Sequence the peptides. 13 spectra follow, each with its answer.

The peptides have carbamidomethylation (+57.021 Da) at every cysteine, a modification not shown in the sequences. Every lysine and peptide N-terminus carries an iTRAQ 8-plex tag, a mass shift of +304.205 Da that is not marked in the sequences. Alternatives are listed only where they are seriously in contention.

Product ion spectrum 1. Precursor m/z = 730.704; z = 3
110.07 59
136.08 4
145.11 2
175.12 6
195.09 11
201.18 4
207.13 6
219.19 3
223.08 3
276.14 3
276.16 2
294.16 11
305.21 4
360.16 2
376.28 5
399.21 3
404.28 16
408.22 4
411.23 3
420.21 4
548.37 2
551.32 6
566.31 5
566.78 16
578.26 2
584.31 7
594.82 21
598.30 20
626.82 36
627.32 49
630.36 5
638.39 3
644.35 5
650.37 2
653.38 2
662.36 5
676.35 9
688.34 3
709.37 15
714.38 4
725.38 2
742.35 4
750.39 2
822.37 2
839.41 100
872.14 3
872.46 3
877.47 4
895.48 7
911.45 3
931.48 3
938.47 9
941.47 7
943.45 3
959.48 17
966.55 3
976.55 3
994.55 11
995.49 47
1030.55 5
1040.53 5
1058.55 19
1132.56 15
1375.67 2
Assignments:
110.07: imm(H)
136.08: imm(Y)
175.12: y1
195.09: int. HG
294.16: int. VHG
305.21: tag ion
360.16: int. PDF
376.28: a1
404.28: b1
420.21: y7^2+
551.32: b2
566.78: y10^2+
598.30: b8^2+
626.82: b9^2+
627.32: y5
676.35: b10^2+
688.34: y13^2+
709.37: precursor-CH4SO^3+
714.38: b3
742.35: y6
822.37: y7-NH3
839.41: y7
872.46: b5
895.48: b6-CH4SO
931.48: a6
938.47: y8
941.47: b6-H2O
959.48: b6
994.55: b7-CH4SO
995.49: y9
1030.55: a7
1040.53: b7-H2O
1058.55: b7
1132.56: y10
1375.67: y13
Candidate peptides:
* VM(ox)YTGSVHGVPDFFASR	0.99
Theoretical neutral mass: 2189.0882 Da
Protein: ABC transporter domain-containing protein (PTTT1_LOCUS159, A0A8J9TC08)
Neutral mass: 2189.090 Da
Residues whose order the peaks leave open: F13-S16

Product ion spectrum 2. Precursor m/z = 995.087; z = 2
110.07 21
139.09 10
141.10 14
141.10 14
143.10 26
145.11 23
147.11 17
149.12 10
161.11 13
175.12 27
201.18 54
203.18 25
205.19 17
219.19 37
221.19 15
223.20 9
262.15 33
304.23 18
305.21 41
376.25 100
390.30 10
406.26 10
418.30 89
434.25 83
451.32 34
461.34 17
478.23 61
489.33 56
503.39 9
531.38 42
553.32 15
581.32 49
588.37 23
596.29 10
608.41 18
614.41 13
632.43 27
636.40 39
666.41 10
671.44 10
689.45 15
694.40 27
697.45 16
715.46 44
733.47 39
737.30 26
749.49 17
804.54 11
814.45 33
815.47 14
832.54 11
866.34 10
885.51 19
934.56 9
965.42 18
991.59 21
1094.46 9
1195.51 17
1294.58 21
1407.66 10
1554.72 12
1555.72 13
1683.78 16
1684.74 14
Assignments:
110.07: imm(H)
305.21: tag ion
376.25: b1
451.32: y1
461.34: a2
489.33: b2
588.37: y2
608.41: a3
636.40: b3
749.49: b4
814.45: y4
885.51: y5
934.56: b6
991.59: b7
Candidate peptides:
* ALFLGQGIAPEHK	0.99
Theoretical neutral mass: 1988.1669 Da
Protein: Uncharacterized protein (PTTT1_LOCUS47041, A0A8J9SHR0)
Neutral mass: 1988.159 Da
Residues whose order the peaks leave open: G5-Q6, P10-E11

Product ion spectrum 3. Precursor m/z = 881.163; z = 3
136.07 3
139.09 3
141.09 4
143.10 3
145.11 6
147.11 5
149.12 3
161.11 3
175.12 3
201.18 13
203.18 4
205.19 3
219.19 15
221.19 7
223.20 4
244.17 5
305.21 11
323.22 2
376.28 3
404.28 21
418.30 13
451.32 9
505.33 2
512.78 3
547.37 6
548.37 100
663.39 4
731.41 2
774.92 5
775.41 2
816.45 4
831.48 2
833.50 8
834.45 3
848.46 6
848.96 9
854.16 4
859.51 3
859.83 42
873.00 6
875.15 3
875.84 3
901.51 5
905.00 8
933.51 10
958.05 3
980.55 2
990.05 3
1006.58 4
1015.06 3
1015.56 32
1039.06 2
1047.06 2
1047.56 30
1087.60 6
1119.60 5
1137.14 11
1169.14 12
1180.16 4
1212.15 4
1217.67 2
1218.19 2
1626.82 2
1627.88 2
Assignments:
305.21: tag ion
376.28: a1
404.28: b1
451.32: y1
505.33: b2
512.78: b6^2+
548.37: y2
663.39: y3
731.41: b10^2+
774.92: b11^2+
833.50: y5
848.46: b12^2+
848.96: b12^2+ iso1
859.83: precursor-CH4SO^3+
875.15: precursor-H2O^3+
905.00: b13^2+
933.51: b14^2+
990.05: b15^2+
1039.06: b16-NH3^2+
1047.56: b16^2+
1087.60: y17-CH4SO^2+
1119.60: y17^2+
Candidate peptides:
* VTSM(ox)ERPIINSFLGLDPK	0.99
Theoretical neutral mass: 2640.4770 Da
Protein: NAD-dependent epimerase/dehydratase domain-containing protein (PTTT1_LOCUS7589, A0A8J9X3M8)
Neutral mass: 2640.467 Da
Residues whose order the peaks leave open: S3-R6, P7-N10

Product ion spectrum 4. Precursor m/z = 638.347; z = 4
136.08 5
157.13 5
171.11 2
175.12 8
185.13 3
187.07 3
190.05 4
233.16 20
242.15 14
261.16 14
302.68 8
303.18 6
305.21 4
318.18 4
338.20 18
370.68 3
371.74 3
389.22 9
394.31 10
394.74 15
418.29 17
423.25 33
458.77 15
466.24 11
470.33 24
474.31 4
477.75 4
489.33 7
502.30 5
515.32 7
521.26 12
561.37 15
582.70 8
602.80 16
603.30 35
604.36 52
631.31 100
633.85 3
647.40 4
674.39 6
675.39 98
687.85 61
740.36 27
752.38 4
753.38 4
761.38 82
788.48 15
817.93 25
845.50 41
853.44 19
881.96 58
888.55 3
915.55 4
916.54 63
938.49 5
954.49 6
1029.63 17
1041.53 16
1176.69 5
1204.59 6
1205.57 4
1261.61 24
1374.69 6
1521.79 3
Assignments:
136.08: imm(Y)
157.13: int. AL-CO
171.11: int. LG
175.12: y1
185.13: int. AL
187.07: int. AD
233.16: int. IF-CO
242.15: int. ALG
261.16: int. IF
303.18: y2
318.18: int. FLG
370.68: y5^2+
389.22: int. GAIF
418.29: b1
466.24: y3
477.75: y7^2+
489.33: b2
521.26: y8^2+
602.80: y9^2+
603.30: y4
604.36: b3
631.31: y10^2+
633.85: precursor-H2O^4+
647.40: a4
675.39: b4
687.85: y11^2+
740.36: y5
752.38: y12-H2O^2+
761.38: y12^2+
788.48: b5
817.93: y13^2+
845.50: b6
853.44: y6
881.96: y15^2+
888.55: a7
916.54: b7
938.49: y16^2+
954.49: y7
1029.63: b8
1041.53: y8
1176.69: b9
1204.59: y9
1261.61: y10
1374.69: y11
Candidate peptides:
* LADALGAIFLGYSTLHHYQR	0.99
Theoretical neutral mass: 2549.3697 Da
Protein: Acyl-coenzyme A dehydrogenase (PHATRDRAFT_11014, B7FTR6)
Neutral mass: 2549.359 Da
Residues whose order the peaks leave open: none

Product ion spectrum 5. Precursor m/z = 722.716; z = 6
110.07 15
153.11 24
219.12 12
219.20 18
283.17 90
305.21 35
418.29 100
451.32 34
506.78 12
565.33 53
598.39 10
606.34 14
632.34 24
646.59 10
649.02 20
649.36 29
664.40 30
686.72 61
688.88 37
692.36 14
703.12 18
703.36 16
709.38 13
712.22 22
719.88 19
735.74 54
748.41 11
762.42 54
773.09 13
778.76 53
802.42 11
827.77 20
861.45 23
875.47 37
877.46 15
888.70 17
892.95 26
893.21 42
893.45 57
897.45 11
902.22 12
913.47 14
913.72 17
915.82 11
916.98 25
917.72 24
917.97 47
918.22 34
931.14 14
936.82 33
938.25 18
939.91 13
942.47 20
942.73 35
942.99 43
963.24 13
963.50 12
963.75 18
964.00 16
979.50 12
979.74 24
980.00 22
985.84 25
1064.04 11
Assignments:
110.07: imm(H)
305.21: tag ion
418.29: b1
451.32: y1
506.78: y5^2+
565.33: b2
598.39: y2
632.34: b8^2+
649.02: y10^3+
649.36: y10^3+ iso1
664.40: b3
686.72: y11^3+
688.88: b9^2+
692.36: y8^2+
719.88: precursor-NH3^6+
735.74: y12^3+
762.42: b10^2+
778.76: y13^3+
827.77: y14^3+
861.45: y15^3+
875.47: b12^2+
916.98: b13-H2O^2+
936.82: y17^3+
985.84: y18^3+
1064.04: b15^2+
Candidate peptides:
* IM(ox)VVDTFHLFPETM(ox)EFLEKLEEHYNFK	0.99
Theoretical neutral mass: 4330.2462 Da
Protein: Phosphoadenosine phosphosulphate reductase domain-containing protein (PHATR_25956, B5Y5U1)
Neutral mass: 4330.252 Da
Residues whose order the peaks leave open: V4-H8, P11-E12, E18-K19, L20-E22, H23-N25

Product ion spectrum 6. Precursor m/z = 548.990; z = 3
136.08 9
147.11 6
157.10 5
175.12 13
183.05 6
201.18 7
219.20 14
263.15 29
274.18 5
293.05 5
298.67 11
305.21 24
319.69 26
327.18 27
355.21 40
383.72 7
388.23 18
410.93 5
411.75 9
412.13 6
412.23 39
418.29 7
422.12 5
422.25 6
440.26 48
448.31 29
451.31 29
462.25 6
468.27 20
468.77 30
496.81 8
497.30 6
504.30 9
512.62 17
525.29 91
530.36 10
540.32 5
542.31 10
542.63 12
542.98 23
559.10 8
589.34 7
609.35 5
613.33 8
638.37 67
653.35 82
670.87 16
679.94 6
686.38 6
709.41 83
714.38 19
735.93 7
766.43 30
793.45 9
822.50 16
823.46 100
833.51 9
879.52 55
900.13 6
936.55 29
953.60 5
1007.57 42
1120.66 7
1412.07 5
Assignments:
136.08: imm(Y)
175.12: y1
263.15: y4^2+
274.18: y2
319.69: y5^2+
355.21: y6^2+
388.23: y3
411.75: y7^2+
440.26: y8^2+
468.27: b1
496.81: y9^2+
525.29: y4
542.98: precursor-H2O^3+
589.34: y12^2+
638.37: y5
653.35: b4
686.38: b11^2+
709.41: y6
735.93: b12^2+
766.43: b5
822.50: y7
823.46: b6
879.52: y8
936.55: b7
1007.57: b8
1120.66: b9
Candidate peptides:
* YAGGIGLAIHNVR	0.99
Theoretical neutral mass: 1643.9414 Da
Protein: Ribonucleoside-diphosphate reductase (PHATRDRAFT_42726, B7FPB6)
Neutral mass: 1643.948 Da
Residues whose order the peaks leave open: A2-G4

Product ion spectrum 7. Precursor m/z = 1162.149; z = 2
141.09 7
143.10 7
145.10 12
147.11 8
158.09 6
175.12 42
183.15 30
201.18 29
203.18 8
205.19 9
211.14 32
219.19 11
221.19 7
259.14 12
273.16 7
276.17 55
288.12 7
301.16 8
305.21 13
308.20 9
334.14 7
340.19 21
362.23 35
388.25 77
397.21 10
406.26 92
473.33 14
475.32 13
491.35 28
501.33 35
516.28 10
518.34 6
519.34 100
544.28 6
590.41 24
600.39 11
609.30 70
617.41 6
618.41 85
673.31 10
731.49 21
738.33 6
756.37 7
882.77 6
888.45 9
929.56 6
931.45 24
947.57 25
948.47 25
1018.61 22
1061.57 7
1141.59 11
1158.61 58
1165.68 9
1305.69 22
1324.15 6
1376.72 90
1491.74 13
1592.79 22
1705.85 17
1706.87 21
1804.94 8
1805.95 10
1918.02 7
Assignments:
158.09: y1-NH3
175.12: y1
183.15: int. PL-CO
211.14: int. PL
259.14: y2-NH3
276.17: y2
288.12: int. TDA
305.21: tag ion
308.20: int. PLP
334.14: int. DAF
340.19: int. PIE
397.21: int. PIEG
406.26: b1
491.35: a2
501.33: b2-H2O
519.34: b2
544.28: int. PIEGF
590.41: a3
600.39: b3-H2O
609.30: y5
618.41: b3
731.49: b4
738.33: y6
929.56: b6-H2O
931.45: y8-NH3
947.57: b6
948.47: y8
1018.61: b7
1061.57: y9
1141.59: y10-NH3
1158.61: y10
1165.68: b8
1305.69: y11
1376.72: y12
1491.74: y13
1592.79: y14
1705.85: y15
1706.87: y15 iso1
1804.94: y16
1805.95: y16 iso1
1918.02: y17
Candidate peptides:
* TLVITDAFPLPIEGFETR	0.99
Theoretical neutral mass: 2322.2778 Da
Protein: COP9 signalosome complex subunit 5 (PTTT1_LOCUS4615, A0A8J9RZW2)
Neutral mass: 2322.283 Da
Residues whose order the peaks leave open: P11-I12, G14-E16

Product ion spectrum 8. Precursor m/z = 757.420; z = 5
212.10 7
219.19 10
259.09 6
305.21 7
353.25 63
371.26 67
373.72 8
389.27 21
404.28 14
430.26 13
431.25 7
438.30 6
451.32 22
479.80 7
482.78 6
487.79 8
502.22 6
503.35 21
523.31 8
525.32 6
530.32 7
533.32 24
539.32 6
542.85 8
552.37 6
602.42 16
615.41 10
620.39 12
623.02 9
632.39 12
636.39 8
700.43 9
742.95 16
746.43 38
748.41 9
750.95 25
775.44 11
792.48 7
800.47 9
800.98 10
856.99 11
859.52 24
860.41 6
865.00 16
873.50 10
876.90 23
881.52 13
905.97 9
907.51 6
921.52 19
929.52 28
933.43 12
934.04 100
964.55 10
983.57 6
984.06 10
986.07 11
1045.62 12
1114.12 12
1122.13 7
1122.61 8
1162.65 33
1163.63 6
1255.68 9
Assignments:
533.32: b2
623.02: y14^3+
632.39: b3
746.43: b4
775.44: y18^3+
859.52: b5
934.04: y14^2+
983.57: y15^2+
1114.12: y17^2+
1162.65: y18^2+
1255.68: y20^2+
Candidate peptides:
* DLVNLVTDVDAPNFVPVKDILQQHGLLDS	0.90
Theoretical neutral mass: 3782.0716 Da
Protein: Tubulin--tyrosine ligase (PHATRDRAFT_43081, B7FQK0)
Neutral mass: 3782.064 Da
Residues whose order the peaks leave open: D1-L2, V6-V9, D10-A11, N13-F14, P16-S29

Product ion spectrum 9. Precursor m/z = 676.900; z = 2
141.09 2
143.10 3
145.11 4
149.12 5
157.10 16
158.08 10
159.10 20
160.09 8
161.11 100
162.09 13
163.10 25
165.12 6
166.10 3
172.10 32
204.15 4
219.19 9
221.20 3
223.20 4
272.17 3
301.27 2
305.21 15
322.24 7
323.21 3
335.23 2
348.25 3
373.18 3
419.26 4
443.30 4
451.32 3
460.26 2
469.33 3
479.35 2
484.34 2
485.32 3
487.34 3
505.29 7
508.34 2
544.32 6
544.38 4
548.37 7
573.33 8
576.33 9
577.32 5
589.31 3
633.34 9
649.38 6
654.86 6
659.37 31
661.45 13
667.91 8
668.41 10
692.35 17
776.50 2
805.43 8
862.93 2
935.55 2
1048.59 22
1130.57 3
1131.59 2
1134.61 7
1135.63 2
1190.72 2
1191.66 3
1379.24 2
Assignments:
305.21: tag ion
419.26: b1
451.32: y1
548.37: y2
577.32: b3
661.45: y3
692.35: b4
776.50: y4
805.43: b5
Candidate peptides:
* NSADLPK	0.90
Theoretical neutral mass: 1351.7921 Da
Protein: Tr-type G domain-containing protein (PTTT1_LOCUS10886, A0A8J9X1A3)
Neutral mass: 1351.785 Da
Residues whose order the peaks leave open: S2-A3

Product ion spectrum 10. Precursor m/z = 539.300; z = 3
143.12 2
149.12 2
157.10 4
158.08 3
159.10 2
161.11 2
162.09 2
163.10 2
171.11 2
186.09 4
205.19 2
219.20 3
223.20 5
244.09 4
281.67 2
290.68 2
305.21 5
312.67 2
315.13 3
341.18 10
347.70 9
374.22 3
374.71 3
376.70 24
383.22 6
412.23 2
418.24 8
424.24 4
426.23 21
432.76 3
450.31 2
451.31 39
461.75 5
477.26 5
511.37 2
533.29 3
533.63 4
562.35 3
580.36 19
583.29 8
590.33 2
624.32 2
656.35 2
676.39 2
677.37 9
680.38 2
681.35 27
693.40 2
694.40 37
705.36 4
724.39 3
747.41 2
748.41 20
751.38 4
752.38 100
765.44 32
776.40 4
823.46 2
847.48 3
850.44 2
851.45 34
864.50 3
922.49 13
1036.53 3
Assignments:
143.12: int. AV-CO
171.11: int. AV
186.09: int. AN
244.09: int. NE
281.67: y2-H2O^2+
290.68: y2^2+
305.21: tag ion
315.13: int. ANE
347.70: y3^2+
374.22: y4-H2O^2+
374.71: y4-NH3^2+
383.22: y4^2+
424.24: y5-NH3^2+
432.76: y5^2+
451.31: y1
477.26: b2
533.29: precursor-H2O^3+
533.63: precursor-NH3^3+
562.35: y2-H2O
580.36: y2
624.32: b3
676.39: y3-H2O
677.37: y3-NH3
681.35: b4
694.40: y3
724.39: a5
748.41: y4-NH3
752.38: b5
765.44: y4
823.46: a6
847.48: y5-NH3
851.45: b6
864.50: y5
922.49: b7
1036.53: b8
Candidate peptides:
* GDFGAVANEK	0.99
Theoretical neutral mass: 1614.8827 Da
Protein: Photosystem II Psb31 protein domain-containing protein (PTTT1_LOCUS8987, A0A8J9SXJ5)
Neutral mass: 1614.878 Da
Residues whose order the peaks leave open: G1-D2

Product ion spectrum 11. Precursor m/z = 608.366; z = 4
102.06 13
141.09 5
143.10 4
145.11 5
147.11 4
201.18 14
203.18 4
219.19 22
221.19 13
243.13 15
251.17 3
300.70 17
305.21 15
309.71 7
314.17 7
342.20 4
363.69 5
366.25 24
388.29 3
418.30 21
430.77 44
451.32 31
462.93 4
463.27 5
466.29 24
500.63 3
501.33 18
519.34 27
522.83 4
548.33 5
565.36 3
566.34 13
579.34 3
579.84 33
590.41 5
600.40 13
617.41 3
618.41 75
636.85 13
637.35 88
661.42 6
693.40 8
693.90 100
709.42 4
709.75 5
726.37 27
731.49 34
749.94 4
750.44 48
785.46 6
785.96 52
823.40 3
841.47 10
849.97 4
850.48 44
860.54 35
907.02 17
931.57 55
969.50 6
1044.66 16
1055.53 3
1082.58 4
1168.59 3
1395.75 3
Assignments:
102.06: imm(E)
243.13: int. LE
305.21: tag ion
314.17: int. LEA
342.20: int. VLE
363.69: y3^2+
418.30: b1
451.32: y1
462.93: y6^3+
463.27: y6^3+ iso1
500.63: y7^3+
501.33: b2-H2O
519.34: b2
548.33: y2-H2O
566.34: y2
579.84: y4^2+
590.41: a3
600.40: b3-H2O
618.41: b3
637.35: y5^2+
661.42: int. LDK
693.90: y6^2+
726.37: y3
731.49: b4
750.44: y7^2+
785.96: y8^2+
841.47: y9-H2O^2+
850.48: y9^2+
860.54: b5
907.02: y10^2+
931.57: b6
1044.66: b7
Candidate peptides:
* ITVLEALLDKCDK	0.99
Theoretical neutral mass: 2429.4332 Da
Protein: Phosphoglycerate kinase (PGK1, Q9M7P7)
Neutral mass: 2429.435 Da
Residues whose order the peaks leave open: none

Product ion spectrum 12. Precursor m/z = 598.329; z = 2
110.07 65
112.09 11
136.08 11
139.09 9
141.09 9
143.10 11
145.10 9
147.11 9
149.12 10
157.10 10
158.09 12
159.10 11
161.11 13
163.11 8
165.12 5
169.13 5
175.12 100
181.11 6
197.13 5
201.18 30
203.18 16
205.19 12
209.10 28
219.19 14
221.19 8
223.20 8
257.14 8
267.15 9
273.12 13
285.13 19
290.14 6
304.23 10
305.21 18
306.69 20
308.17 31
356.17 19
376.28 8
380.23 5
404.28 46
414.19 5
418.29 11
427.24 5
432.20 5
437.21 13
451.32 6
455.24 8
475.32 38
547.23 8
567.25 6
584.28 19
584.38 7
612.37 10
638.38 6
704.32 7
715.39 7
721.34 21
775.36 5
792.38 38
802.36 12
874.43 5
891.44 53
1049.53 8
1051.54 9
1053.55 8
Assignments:
110.07: imm(H)
112.09: imm(R-NH3)
158.09: y1-NH3
175.12: y1
181.11: int. AH-CO
209.10: int. AH
257.14: int. HF-CO
273.12: y2-NH3
285.13: int. HF
290.14: y2
356.17: int. AHF
376.28: a1
380.23: b4^2+
404.28: b1
432.20: int. HFF
437.21: y3
475.32: b2
547.23: int. HFFD
567.25: y4-NH3
584.28: y4
584.38: a3
612.37: b3
704.32: y5-NH3
721.34: y5
775.36: y6-NH3
792.38: y6
Candidate peptides:
* VAHFFDR	0.99
Theoretical neutral mass: 1194.6452 Da
Protein: Serine hydroxymethyltransferase (PTTT1_LOCUS3759, A0A8J9SY72)
Neutral mass: 1194.643 Da
Residues whose order the peaks leave open: none

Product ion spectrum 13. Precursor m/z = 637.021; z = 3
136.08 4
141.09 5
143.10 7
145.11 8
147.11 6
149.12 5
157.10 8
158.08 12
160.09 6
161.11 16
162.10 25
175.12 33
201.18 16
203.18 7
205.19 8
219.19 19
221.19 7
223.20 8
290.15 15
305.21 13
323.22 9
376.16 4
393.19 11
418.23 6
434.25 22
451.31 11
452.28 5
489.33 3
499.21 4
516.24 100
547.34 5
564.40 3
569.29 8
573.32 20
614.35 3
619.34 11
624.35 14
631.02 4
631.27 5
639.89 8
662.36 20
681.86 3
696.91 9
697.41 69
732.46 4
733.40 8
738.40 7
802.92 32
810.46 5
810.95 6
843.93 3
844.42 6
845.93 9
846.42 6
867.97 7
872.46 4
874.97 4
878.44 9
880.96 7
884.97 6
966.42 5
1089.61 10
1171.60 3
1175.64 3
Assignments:
175.12: y1
290.15: y2
305.21: tag ion
434.25: b1
499.21: y4-NH3
516.24: y4
547.34: b2
624.35: y8^2+
631.02: precursor-H2O^3+
631.27: y5
639.89: b6^2+
662.36: b3
681.86: y9^2+
697.41: b7^2+
733.40: b4
738.40: y10^2+
810.46: b9^2+
810.95: b9^2+ iso1
867.97: b10^2+
Candidate peptides:
* ELDAIKDPEDR	0.99
Theoretical neutral mass: 1908.0414 Da
Protein: Carbonic anhydrase (CA, Q945G8)
Neutral mass: 1908.041 Da
Residues whose order the peaks leave open: I5-K6, P8-E9

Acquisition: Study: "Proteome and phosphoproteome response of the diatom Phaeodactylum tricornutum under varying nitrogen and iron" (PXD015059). The sample under study is from Phaeodactylum tricornutum. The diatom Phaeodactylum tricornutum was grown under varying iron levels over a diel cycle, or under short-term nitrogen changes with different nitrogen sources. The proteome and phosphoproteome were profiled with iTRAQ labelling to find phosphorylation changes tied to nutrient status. Cleaved with trypsin. Acquisition instrument: LTQ Orbitrap Velos.